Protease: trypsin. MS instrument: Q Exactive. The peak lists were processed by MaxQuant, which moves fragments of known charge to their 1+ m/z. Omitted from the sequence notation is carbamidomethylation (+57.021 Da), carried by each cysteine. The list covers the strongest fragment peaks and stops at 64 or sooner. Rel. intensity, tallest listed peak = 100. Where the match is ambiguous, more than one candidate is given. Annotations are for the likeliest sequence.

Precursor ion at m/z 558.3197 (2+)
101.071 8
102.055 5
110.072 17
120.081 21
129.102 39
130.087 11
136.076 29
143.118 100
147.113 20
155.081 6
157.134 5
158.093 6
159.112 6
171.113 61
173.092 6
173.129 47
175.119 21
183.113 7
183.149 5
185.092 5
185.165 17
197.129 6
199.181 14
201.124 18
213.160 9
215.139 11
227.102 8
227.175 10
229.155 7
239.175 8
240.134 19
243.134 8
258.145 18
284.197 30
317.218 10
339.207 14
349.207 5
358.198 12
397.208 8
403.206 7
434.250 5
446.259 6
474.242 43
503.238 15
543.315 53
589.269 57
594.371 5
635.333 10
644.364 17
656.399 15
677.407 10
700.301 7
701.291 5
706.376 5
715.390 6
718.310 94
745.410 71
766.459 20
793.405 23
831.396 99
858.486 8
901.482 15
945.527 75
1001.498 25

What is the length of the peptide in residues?
11 amino acid residues.

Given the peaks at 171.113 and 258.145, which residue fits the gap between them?
The spacing of 87.032 matches serine (S), whose residue mass is 87.032.

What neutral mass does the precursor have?
It comes to 1114.625 Da, via (m/z − 1.00728) × 2.

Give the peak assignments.
147.113 is y1; 317.218 is y3; 446.259 is y4; 543.315 is y5; 644.364 is y6; 745.410 is y7; 858.486 is y8; 945.527 is y9; 171.113 is b2; 258.145 is b3; 129.102 is y1-H2O; 130.087 is y1-NH3; 240.134 is b3-H2O; 143.118 is a2; 397.208 is int. PEGI; 102.055 is Imm-E

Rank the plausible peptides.
AVSITTPEGIK
Certainty: very strong, 99%

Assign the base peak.
The signal at m/z 143.118 is annotated a2: the first 2 residues (AV), charge 1+, minus CO.

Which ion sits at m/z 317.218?
m/z 317.218: y3, the last 3 residues (GIK), charge 1+.

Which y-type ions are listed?
y1, y3, y4, y5, y6, y7, y8 and y9.

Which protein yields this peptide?
RING-type domain-containing protein (Tb08.4A8.170, Q57UZ4), residues 161 to 171.